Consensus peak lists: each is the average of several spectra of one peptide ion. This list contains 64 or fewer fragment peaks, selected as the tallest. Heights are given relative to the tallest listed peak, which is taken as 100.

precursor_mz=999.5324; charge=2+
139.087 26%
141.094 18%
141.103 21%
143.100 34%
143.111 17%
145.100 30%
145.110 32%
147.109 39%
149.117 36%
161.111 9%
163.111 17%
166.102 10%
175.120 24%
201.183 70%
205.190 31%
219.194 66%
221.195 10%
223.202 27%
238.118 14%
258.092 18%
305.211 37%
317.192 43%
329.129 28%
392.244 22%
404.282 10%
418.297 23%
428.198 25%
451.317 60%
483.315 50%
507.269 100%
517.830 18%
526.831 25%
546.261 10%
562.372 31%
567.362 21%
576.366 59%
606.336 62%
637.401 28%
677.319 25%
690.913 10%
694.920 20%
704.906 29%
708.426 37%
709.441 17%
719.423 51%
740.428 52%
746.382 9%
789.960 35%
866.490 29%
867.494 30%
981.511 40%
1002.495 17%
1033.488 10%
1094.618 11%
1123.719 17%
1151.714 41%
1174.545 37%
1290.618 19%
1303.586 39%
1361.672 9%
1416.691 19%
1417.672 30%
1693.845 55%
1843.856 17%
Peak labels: 451.32 y1 +K(+304.21), 637.40 y2 +W, 708.43 y3 +A, 1094.62 y7, 677.32 b3 +(+304.21)-PC(+57.02)D, 1033.49 b6 +QVE, 1290.62 b9 +SAV, 1361.67 b10 +A, 1174.55 b8-NH3, 305.21 intact tag, 709.44 y3 M+1
Proposed sequence: (+304.21)-PC(+57.02)DQVESAVAWK(+304.21)
P(correct): 0.90
Formula: C74[13C]14H140N22[15N]2O26S
Theoretical neutral mass: 1997.0502 Da
Share of listed intensity explained: 15%
Source protein: Transketolase 1 (tktA, P27302)
Location: 493-504
Stretches of unproven order: P1-D3, Q4-V5, S7-V9

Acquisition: The biological material was derived from Escherichia coli. Ions fragmented via HCD.